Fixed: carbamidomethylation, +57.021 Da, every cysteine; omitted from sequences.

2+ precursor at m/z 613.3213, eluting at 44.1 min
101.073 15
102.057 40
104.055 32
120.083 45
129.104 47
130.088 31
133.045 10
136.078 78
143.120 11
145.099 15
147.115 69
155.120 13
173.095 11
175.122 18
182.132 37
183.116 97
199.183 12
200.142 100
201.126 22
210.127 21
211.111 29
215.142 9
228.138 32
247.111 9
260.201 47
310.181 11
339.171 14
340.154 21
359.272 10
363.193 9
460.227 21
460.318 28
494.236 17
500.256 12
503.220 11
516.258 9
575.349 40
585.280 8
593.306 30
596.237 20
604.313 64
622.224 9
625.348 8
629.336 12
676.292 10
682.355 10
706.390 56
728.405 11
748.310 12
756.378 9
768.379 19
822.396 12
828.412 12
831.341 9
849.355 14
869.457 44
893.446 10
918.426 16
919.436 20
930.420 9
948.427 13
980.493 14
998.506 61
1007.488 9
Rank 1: QVEYMDTVIK
Assignment confidence: 0.99
Lower-ranked matches: nothing close
Elemental formula: C54H88N12O18S | Calculated monoisotopic mass: 1224.6060 Da | Explained intensity: 68% | Backbone bonds with an ion: 8 of 9 | Source protein: Hydroxyacid dehydrogenase (CKN69_07155, A0A7Z8G4I7) | Observed mass: 1224.628 Da | Stretches of unproven order: Q1-V2
Assignments:
147.115  y1
260.201  y2
359.272  y3
460.318  y4
575.349  y5
706.390  y6
869.457  y7
998.506  y8
228.138  b2
129.104  y1-H2O
130.088  y1-NH3
980.493  y8-H2O
210.127  b2-H2O
211.111  b2-NH3
339.171  b3-H2O
340.154  b3-NH3
503.220  b4-NH3
748.310  b6-H2O
849.355  b7-H2O
948.427  b8-H2O
101.073  a1
200.142  a2
604.313  parent-H2O^2
183.116  int TV-H2O
201.126  int TV
102.057  immonium E
104.055  immonium M
136.078  immonium Y

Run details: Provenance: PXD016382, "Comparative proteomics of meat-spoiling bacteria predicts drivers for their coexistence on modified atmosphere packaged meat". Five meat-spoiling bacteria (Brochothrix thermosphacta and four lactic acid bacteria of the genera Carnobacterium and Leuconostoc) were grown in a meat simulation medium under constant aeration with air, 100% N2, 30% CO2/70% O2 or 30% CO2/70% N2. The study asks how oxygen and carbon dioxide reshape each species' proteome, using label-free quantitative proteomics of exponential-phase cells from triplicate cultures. Proteins were digested with trypsin. Which instrument and fragmentation? Q Exactive HF-X and HCD.